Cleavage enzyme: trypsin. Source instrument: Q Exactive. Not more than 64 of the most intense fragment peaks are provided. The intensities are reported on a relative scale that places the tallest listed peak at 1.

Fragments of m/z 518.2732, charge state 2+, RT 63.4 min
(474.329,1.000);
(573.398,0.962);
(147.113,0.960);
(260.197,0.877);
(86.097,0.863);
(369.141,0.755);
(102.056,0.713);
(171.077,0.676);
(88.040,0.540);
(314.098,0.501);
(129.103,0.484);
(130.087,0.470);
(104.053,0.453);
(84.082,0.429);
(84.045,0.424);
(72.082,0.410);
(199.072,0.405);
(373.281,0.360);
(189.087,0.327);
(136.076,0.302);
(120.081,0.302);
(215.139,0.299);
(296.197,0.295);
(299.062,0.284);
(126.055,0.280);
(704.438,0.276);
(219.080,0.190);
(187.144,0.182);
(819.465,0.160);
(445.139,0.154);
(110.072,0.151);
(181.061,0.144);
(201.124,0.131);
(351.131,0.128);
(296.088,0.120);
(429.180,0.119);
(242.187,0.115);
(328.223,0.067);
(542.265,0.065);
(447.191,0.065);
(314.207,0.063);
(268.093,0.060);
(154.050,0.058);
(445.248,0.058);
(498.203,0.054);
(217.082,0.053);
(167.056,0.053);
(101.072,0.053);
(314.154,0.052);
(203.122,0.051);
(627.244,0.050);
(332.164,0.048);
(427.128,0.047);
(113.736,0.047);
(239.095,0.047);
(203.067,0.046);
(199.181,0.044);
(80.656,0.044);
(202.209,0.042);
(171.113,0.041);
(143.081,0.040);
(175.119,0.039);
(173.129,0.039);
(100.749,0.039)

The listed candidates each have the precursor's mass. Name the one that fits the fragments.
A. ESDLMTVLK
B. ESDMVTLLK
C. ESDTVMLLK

Candidate B, ESDMVTLLK.

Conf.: 0.99
Identified fragments:
- V immonium, 72.08
- E-H2O immonium, 84.05
- K-NH3 immonium, 84.08
- L/I immonium, 86.10
- D immonium, 88.04
- a1+, 102.06
- M immonium, 104.05
- y1-H2O+, 129.10
- y1-NH3+, 130.09
- y1+, 147.11
- int VT-CO, 173.13
- int TL-CO, 187.14
- a2+, 189.09
- b2-H2O+, 199.07
- int VT, 201.12
- int SD, 203.07
- int TL, 215.14
- b2+, 217.08
- y2-H2O+, 242.19
- y2+, 260.20
- int VTL-H2O, 296.20
- b3-H2O+, 314.10
- int MVT-H2O, 314.15
- int VTL, 314.21
- int TLL, 328.22
- int MVT, 332.16
- y3+, 373.28
- b4-H2O+, 445.14
- int MVTL, 445.25
- int DMVT, 447.19
- y4+, 474.33
- y5+, 573.40
- y6+, 704.44
- y7+, 819.47